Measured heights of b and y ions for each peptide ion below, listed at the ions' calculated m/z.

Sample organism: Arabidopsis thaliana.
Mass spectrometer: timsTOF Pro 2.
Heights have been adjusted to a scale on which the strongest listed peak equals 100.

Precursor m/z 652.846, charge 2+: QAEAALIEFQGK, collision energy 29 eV
(479.26,76) y4, (584.30,85) b6, (608.30,67) y5, (721.39,54) y6, (826.43,62) b8, (834.47,79) y7
(905.51,90) y8, (973.50,54) b9, (976.55,68) y9, (1105.59,100) y10, (1176.63,55) y11

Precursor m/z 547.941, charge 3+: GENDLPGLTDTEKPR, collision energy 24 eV
(480.26,53) y8++, (529.23,45) b5, (557.30,100) y10++, (613.84,62) y11++, (671.35,38) y12++, (728.38,36) y13++
(846.43,23) y7, (897.43,23) b9, (959.52,38) y8, (1016.54,40) y9, (1113.59,30) y10

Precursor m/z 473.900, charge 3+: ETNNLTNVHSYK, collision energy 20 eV
(397.21,78) y3, (424.72,100) y7++, (481.26,95) y8++, (534.27,55) y4, (538.28,92) y9++, (595.30,46) y10++
(633.34,35) y5, (747.38,73) y6, (848.43,45) y7

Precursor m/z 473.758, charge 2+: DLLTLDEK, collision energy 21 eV
(229.12,37) b2, (276.16,65) y2, (391.18,31) y3, (443.25,63) b4, (504.27,40) y4, (605.31,44) y5
(718.40,100) y6

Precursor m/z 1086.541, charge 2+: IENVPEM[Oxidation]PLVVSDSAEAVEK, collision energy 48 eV
(243.13,100) b2, (357.18,54) b3, (456.25,38) b4, (553.30,46) b5, (682.34,17) b6, (829.38,32) b7
(848.40,73) y8, (935.43,49) y9, (1034.50,68) y10, (1039.51,14) b9, (1343.71,48) y13, (1439.71,52) b13

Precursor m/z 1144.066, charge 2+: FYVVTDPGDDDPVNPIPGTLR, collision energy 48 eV
(446.27,100) y4, (509.28,44) b4, (543.32,85) y5, (610.32,63) b5, (725.35,24) b6, (753.46,6) y7
(867.50,68) y8, (1063.63,65) y10, (1534.67,18) b14, (1562.78,36) y15, (1677.81,27) y16

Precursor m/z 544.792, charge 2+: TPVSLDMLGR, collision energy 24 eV
(298.18,100) b3, (476.26,60) y4, (591.29,36) y5, (704.38,88) y6, (791.41,53) y7, (890.48,44) y8

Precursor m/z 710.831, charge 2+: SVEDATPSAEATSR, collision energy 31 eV
(316.15,100) b3, (431.18,85) b4, (502.21,93) b5, (563.28,93) y5, (603.26,88) b6, (634.32,51) y6
(818.40,70) y8, (858.38,34) b9, (919.45,73) y9, (990.49,35) y10, (1058.46,57) b11, (1105.51,51) y11
(1234.55,35) y12

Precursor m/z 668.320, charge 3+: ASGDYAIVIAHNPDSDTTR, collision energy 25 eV
(331.12,52) b4, (377.21,97) y3, (494.19,47) b5, (521.73,55) y9++, (549.78,47) b11++, (557.25,86) y10++
(565.23,28) b6, (579.27,47) y5, (613.79,79) y11++, (663.33,100) y12++, (678.31,80) b7, (694.30,76) y6
(719.87,55) y13++, (755.39,46) y14++, (777.38,73) b8, (791.35,54) y7, (836.92,37) y15++, (890.46,42) b9
(894.43,40) y16++, (905.40,50) y8, (922.94,73) y17++, (966.46,76) y18++, (1042.45,41) y9, (1113.49,14) y10
(1226.58,44) y11

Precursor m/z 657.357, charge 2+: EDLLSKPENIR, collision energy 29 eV
(358.16,94) b3, (402.25,27) y3, (471.24,39) b4, (558.28,53) b5, (628.34,100) y5, (686.37,50) b6
(756.44,66) y6, (843.47,58) y7, (956.55,60) y8

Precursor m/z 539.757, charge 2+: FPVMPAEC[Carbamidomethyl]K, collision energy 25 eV
(475.24,100) b4, (507.22,65) y4, (604.28,49) y5, (735.32,42) y6, (772.37,47) b7, (834.38,25) y7
(931.44,24) y8

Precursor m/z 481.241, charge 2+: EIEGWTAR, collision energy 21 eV
(246.16,100) y2, (347.20,45) y3, (533.28,38) y4, (590.30,86) y5, (716.33,25) b6, (719.35,91) y6

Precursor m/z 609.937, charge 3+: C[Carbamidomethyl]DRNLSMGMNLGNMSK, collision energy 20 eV
(467.70,68) b8++, (533.22,58) b9++, (536.25,33) y5, (546.21,54) b4, (590.24,48) b10++, (649.33,100) y6
(746.33,36) b6, (763.38,48) y7, (877.37,49) b7, (894.42,12) y8, (934.39,66) b8, (951.44,45) y9
(1065.43,40) b9, (1082.48,31) y10